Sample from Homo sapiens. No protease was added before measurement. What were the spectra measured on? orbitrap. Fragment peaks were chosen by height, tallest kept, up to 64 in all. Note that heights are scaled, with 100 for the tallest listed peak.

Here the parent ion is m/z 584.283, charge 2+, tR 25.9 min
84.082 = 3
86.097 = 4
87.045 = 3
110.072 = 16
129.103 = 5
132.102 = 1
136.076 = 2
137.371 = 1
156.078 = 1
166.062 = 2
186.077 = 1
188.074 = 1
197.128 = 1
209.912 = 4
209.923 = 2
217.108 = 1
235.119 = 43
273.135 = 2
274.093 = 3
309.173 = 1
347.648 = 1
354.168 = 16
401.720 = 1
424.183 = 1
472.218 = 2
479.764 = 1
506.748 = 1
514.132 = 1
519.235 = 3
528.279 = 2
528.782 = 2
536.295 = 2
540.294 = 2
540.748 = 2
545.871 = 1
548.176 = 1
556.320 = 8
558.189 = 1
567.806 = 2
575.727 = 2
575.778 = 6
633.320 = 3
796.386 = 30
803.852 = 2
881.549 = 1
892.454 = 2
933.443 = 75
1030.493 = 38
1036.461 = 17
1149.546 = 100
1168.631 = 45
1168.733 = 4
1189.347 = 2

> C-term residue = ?
Residue: leucine or isoleucine (L/I).

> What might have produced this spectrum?
HPHYSREEL - 99%

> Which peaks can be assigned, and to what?
Imm-L/I at 86.10; Imm-H at 110.07; y1 at 132.10; Imm-Y at 136.08; b2-H2O at 217.11; b2 at 235.12; b3-H2O at 354.17; y8-H2O²⁺ at 506.75; y4-H2O at 528.28; y5 at 633.32; y6 at 796.39; y7 at 933.44; y8 at 1030.49; b8 at 1036.46